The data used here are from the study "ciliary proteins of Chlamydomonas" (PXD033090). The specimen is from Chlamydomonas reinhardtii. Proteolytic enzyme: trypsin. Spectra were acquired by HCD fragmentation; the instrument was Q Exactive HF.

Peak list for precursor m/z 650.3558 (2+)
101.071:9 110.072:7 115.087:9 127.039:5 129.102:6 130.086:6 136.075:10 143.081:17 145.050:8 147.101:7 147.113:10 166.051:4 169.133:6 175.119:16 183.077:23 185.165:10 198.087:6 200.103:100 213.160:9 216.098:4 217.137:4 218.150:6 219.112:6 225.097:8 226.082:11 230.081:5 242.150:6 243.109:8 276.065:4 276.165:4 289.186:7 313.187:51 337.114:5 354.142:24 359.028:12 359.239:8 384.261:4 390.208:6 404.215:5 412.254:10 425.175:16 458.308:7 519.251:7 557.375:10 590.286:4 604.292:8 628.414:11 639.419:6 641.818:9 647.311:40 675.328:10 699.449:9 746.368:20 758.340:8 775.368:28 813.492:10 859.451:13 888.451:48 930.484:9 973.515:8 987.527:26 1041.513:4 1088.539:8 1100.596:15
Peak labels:
m/z 175.119: y1
m/z 276.165: y2
m/z 390.208: y3
m/z 519.251: y4
m/z 590.286: y5
m/z 647.311: y6
m/z 775.368: y7
m/z 888.451: y8
m/z 987.527: y9
m/z 1100.596: y10
m/z 200.103: b2
m/z 313.187: b3
m/z 412.254: b4
m/z 758.340: y7-17
m/z 183.077: b2-17
m/z 384.261: a4
m/z 185.165: internal LV-28
m/z 198.087: internal NT-18
m/z 213.160: internal LV
m/z 216.098: internal NT
m/z 242.150: internal QL
m/z 101.071: imm(Q)
First choice: AQLVLQGAENTR
Confidence: very high
Modifications: none | Chemical formula: C54H94N18O19 | Calculated mass: 1298.6943 Da | Mass error: +2.1 ppm | Bonds covered: 10 of 11 | From protein: AAA+ ATPase domain-containing protein (CHLRE_16g685450v5, A0A2K3CUR8) | Observed mass: 1298.697 Da